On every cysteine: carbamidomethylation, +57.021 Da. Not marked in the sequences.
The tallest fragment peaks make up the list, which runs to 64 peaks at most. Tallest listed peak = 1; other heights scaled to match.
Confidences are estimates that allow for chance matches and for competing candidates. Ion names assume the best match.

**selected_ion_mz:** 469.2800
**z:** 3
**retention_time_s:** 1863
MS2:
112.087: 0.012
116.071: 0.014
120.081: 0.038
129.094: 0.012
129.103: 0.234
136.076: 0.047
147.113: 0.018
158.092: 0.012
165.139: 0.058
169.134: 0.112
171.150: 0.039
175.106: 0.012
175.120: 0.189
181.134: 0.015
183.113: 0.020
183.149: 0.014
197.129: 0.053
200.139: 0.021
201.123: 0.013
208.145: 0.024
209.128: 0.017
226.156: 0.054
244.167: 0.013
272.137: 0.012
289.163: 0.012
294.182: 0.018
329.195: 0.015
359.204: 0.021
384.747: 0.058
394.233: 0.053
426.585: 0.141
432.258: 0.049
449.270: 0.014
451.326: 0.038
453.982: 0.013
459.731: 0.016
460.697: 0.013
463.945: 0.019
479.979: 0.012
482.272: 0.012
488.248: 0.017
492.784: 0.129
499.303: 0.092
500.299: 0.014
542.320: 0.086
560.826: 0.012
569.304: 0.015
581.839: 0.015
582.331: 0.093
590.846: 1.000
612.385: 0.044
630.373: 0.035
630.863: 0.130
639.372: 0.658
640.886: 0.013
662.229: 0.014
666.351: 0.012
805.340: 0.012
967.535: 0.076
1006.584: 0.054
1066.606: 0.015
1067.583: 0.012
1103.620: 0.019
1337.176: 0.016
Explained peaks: y1 +R (175.12), y2 +N (289.16), y4 +PI (499.30), y5 +L (612.39), y6^2 +R (384.75), y7^2 +E (449.27), y8^2 +S (492.78), y9^2 +V (542.32), y10^2 +P (590.85), y10^3 (394.23), y11^2 +P (639.37), y11^3 (426.59), b2 +KP (226.16), y1-NH3 (158.09), y2-NH3 (272.14), y4-NH3 (482.27), y8-NH3 (967.54), y9-NH3 (1066.61), y10-H2O^2 (581.84), y10-NH3^2 (582.33), y11-H2O^2 (630.37), y11-NH3^2 (630.86), b2-H2O (208.15), b2-NH3 (209.13), PV-CO internal (169.13), PV internal (197.13), PPV internal (294.18), PVSER internal (569.30), imm R-NH3 (112.09)
Matches:
1) KPPVSERLPINR 0.99
Calculated mass: 1404.8201 Da | Mass error: -1.4 ppm | Share of listed intensity explained: 77% | Bond coverage: 10 of 11 | Species: Homo sapiens | Observed mass: 1404.818 Da | Stretches of unproven order: P9-I10

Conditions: Organism(s): Homo sapiens. Protease: trypsin. Note that fragmentation was by HCD.